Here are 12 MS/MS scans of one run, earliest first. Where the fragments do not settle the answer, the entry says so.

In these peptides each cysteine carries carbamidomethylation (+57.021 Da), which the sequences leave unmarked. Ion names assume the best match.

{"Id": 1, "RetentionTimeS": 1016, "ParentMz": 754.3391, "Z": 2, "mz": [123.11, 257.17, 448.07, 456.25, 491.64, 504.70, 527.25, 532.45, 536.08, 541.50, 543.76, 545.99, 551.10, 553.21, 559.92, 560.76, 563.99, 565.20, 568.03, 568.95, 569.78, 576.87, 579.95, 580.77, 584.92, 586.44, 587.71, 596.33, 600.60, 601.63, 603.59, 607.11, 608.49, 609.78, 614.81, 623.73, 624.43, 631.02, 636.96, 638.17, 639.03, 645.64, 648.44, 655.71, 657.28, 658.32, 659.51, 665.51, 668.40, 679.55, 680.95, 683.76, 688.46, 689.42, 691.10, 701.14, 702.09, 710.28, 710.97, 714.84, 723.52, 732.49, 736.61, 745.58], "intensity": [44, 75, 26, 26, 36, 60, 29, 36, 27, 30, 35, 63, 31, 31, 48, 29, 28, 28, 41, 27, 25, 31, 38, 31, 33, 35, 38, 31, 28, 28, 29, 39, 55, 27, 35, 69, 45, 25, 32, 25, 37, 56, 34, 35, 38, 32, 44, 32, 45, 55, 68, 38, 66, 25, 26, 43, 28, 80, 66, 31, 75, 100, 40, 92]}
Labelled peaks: no assignments
Putative peptide: unassigned

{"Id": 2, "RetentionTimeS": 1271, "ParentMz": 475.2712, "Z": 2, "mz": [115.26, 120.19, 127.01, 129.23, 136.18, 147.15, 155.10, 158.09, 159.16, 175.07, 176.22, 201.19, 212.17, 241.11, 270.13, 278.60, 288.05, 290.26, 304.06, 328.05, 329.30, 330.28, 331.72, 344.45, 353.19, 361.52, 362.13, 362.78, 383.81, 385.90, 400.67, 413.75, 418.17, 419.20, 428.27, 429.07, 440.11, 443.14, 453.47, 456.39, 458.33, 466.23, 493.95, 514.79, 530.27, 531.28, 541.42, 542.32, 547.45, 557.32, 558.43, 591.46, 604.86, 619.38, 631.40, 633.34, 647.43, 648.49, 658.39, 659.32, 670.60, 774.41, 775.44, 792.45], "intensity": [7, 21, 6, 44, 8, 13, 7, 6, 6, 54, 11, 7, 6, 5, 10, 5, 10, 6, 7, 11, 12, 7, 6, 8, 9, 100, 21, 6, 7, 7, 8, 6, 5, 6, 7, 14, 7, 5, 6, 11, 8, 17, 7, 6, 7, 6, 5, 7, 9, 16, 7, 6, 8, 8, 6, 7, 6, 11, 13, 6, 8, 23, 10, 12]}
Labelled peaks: no assignments
Putative peptide: none found

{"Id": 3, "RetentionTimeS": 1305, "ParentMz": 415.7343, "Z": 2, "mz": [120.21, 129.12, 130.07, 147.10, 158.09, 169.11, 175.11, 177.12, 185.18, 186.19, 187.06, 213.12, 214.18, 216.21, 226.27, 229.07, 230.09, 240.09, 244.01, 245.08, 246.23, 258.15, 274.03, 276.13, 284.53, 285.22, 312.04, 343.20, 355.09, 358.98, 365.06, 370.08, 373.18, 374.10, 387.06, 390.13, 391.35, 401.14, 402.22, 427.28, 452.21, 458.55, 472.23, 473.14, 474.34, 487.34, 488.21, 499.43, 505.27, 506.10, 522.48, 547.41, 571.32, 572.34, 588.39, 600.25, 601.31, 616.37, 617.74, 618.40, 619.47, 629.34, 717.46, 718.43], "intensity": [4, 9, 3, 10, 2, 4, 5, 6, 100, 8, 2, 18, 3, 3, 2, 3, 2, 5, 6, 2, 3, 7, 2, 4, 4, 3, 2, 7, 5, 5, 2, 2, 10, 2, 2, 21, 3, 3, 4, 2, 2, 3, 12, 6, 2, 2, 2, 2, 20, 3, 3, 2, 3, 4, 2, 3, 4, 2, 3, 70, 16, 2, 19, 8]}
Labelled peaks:
y1+	147.10
y2+	276.13
y3+	390.13
y4+	505.27
y5+	618.40
y6+	717.46
b2+	213.12
y1-H2O+	129.12
y2-H2O+	258.15
y3-NH3+	373.18
y5-H2O+	600.25
y5-NH3+	601.31
a2+	185.18
y3-NH3+ isotope	374.10
y4+ isotope	506.10
y5+ isotope	619.47
y6+ isotope	718.43
Putative peptide: IVLDNEK
Certainty: probable, 95%
Molecular formula: C36H63N9O13; Theoretical neutral mass: 829.4545 Da

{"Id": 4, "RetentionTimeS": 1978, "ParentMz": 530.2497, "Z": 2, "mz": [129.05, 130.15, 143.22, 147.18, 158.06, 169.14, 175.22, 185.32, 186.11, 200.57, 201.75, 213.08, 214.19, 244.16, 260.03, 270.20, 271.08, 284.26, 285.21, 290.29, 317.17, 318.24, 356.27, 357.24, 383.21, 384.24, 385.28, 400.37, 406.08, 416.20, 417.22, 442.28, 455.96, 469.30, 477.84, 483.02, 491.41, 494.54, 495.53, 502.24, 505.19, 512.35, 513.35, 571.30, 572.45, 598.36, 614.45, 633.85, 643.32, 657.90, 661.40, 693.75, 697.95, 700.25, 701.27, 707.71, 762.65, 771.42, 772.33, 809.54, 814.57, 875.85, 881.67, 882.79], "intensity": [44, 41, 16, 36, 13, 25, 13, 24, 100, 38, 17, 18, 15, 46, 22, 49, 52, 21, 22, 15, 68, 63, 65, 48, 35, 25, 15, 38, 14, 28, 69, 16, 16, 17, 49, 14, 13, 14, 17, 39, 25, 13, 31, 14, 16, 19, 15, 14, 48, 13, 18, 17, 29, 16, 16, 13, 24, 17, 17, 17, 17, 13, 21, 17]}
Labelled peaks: no assignments
Putative peptide: unknown

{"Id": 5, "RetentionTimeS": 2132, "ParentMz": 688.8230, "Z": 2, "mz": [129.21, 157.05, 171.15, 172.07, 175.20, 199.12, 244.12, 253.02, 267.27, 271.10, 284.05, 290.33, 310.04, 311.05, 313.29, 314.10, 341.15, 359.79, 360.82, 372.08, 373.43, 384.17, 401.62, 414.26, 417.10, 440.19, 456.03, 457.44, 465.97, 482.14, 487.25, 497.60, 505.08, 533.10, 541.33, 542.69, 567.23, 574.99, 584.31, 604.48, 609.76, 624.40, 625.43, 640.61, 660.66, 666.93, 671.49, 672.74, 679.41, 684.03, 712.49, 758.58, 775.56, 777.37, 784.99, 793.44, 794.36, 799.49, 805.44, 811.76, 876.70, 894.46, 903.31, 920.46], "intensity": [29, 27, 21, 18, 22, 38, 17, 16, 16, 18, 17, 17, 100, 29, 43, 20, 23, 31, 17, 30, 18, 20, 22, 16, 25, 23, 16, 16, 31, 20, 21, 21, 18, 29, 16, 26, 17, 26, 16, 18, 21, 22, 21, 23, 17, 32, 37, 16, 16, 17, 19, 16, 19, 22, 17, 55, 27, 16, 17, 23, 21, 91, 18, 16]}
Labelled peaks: no assignments
Putative peptide: no confident match

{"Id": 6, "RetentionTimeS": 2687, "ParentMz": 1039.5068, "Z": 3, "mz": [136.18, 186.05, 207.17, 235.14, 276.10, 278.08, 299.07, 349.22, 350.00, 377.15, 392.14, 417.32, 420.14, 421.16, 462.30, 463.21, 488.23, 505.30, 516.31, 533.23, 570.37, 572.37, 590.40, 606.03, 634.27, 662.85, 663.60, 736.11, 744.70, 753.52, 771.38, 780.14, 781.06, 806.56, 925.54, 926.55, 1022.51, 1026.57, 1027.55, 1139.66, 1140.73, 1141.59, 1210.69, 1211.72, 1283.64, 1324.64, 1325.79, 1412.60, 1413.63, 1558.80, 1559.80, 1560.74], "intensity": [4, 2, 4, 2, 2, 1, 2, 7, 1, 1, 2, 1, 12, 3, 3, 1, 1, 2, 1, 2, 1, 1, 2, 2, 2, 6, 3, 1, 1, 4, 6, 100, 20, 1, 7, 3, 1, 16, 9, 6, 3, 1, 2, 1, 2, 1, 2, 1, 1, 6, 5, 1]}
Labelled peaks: no assignments
Putative peptide: unidentified

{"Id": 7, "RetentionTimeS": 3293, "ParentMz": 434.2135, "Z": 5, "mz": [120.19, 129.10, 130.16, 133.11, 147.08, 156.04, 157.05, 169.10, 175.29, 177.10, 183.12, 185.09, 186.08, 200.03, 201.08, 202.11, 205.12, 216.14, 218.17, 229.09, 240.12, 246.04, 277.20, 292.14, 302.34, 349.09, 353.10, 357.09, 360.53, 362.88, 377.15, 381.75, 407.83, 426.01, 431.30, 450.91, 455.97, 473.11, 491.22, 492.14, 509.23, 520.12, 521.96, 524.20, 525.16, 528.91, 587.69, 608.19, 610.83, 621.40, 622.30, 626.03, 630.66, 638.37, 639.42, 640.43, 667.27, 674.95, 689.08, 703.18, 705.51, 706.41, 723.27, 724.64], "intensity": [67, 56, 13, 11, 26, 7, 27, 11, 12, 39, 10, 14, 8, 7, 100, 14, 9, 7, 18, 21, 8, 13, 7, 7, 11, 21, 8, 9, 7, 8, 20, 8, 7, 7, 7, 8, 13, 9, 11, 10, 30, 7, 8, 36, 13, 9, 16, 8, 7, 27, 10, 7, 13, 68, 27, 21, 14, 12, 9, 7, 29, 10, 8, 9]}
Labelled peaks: no assignments
Putative peptide: no reliable match

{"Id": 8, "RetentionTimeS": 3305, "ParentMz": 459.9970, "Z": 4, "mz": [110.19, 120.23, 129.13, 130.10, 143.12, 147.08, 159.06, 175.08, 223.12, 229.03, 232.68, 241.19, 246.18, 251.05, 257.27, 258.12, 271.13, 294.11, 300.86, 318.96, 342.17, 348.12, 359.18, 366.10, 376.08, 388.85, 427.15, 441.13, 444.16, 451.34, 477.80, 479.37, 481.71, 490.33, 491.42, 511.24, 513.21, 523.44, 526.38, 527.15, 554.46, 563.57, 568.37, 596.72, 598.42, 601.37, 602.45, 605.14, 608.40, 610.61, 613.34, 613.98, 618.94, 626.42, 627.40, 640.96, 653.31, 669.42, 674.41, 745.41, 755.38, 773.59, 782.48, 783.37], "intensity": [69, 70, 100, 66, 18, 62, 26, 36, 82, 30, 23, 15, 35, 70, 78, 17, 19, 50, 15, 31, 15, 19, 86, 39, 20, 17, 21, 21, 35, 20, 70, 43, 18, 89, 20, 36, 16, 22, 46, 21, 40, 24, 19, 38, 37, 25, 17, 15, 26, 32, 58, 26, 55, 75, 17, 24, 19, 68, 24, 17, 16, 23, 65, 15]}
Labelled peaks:
y1+	175.08
y2+	246.18
y3+	359.18
y4+	490.33
y10++	613.34
b3+	444.16
b4++	271.13
b7++	477.80
b7+++	318.96
b8++	526.38
b10++	610.61
b11++	674.41
y3-NH3+	342.17
b3-NH3+	427.15
b10-H2O++ or y5-NH3+	601.37
immonium W	159.06
y4+ isotope	491.42
Putative peptide: KEWPAWRPPAQMLAR
Certainty: secure, 98%
Molecular formula: C85H129N25O19S; Theoretical neutral mass: 1835.9617 Da

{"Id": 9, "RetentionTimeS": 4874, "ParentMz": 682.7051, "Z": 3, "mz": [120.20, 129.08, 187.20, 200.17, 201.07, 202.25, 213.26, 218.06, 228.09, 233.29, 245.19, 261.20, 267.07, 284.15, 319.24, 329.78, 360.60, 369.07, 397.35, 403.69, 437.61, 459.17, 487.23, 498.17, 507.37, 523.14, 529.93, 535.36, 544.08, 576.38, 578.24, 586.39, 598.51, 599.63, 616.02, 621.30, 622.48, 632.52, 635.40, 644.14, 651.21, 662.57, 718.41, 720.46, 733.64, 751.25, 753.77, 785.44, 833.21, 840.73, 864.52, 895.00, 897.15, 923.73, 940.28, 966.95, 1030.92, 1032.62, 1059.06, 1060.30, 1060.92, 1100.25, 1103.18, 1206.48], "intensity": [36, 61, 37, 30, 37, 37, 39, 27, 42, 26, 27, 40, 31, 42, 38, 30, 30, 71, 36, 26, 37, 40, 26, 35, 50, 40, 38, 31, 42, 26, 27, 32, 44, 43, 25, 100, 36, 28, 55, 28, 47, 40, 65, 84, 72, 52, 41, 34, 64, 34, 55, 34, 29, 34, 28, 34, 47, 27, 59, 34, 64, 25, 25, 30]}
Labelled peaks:
y5+	621.30
y6+	720.46
y16++	923.73
y16+++	616.02
y17++	966.95
b2+	201.07
immonium F	120.20
y5+ isotope	622.48
Putative peptide: LSVETRDELGLLVANFNR
Certainty: outside chance, 35%

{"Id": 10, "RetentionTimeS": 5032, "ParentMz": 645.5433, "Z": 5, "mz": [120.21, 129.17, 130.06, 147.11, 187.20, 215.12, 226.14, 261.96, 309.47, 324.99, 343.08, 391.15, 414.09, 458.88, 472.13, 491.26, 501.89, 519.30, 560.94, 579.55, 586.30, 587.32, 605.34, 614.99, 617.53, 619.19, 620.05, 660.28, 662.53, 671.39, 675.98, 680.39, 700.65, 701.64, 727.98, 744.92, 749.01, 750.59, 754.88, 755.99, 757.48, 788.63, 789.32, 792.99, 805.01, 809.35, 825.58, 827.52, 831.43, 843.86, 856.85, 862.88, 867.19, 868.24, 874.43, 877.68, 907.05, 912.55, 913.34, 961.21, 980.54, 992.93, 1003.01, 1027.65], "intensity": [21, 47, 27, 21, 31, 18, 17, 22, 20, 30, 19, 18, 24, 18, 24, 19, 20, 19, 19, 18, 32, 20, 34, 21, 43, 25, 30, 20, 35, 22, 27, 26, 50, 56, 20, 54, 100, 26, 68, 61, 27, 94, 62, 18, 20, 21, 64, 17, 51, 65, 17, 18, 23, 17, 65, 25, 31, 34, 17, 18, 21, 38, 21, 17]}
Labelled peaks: no assignments
Putative peptide: not identified

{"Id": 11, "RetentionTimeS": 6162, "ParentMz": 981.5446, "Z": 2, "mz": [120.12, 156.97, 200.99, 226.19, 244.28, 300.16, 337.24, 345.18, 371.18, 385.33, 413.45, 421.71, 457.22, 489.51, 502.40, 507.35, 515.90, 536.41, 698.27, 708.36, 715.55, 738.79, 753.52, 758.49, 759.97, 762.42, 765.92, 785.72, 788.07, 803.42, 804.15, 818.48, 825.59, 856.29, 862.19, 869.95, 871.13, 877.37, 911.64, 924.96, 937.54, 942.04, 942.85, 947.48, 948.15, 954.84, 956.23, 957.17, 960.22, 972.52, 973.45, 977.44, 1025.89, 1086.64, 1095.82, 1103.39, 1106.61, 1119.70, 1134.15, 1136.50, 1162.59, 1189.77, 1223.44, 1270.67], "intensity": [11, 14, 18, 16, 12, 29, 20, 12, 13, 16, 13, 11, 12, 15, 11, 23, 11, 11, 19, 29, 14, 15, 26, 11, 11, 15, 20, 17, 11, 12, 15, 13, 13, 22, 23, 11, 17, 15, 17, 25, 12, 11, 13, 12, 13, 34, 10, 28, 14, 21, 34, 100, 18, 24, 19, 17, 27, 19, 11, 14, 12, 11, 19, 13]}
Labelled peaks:
y10+	1106.61
b2+	200.99
b3+	300.16
b7+	698.27
b9+	856.29
precursor-H2O++	972.52
precursor-NH3++	973.45
Putative peptide: SLVIVADGTVELTLSGPYK
Certainty: outside chance, 25%

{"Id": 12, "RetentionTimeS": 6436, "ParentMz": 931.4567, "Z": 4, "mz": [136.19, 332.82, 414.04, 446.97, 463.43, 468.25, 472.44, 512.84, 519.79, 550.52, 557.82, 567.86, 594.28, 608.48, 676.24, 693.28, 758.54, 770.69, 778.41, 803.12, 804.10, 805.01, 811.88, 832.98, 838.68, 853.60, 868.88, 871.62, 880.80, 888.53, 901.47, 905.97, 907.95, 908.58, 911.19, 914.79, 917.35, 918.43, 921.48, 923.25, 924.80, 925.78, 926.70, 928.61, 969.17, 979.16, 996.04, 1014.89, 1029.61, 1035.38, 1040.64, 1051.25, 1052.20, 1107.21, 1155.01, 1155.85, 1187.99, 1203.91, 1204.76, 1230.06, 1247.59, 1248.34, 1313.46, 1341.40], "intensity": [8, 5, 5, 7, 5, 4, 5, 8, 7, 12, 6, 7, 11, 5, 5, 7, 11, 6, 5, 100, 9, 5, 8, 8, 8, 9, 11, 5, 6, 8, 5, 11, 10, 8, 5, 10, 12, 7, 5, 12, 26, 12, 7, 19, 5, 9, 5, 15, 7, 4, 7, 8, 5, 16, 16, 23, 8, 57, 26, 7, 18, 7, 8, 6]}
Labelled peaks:
y16++	907.95
y18++	979.16
y19++	1014.89
y23++	1203.91
y23+++	803.12
y24++	1247.59
y26++	1341.40
b5+	446.97
b6+	594.28
b7+	693.28
b11++	550.52
y22++ or y34+++	1155.01
immonium Y	136.19
Putative peptide: CTAGGFVYSVGMSPPLAAAAEAALSVMQAEPERVER
Certainty: probable, 90%
Molecular formula: C160H256N44O52S3; Theoretical neutral mass: 3721.7902 Da

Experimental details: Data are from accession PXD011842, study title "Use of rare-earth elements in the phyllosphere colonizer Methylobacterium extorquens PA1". The sample was sourced from Methylorubrum extorquens PA1. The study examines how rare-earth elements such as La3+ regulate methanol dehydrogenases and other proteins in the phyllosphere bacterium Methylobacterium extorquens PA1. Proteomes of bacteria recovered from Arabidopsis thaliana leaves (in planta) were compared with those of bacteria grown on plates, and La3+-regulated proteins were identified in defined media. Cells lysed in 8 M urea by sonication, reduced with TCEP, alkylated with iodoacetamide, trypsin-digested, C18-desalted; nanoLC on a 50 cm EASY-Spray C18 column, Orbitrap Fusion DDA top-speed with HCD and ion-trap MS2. Sample details: strain: PA1; material: bacterial cells. Proteolysis: trypsin. Which instrument and fragmentation? Orbitrap Fusion and HCD. Fragment tolerance: 0.5 m/z.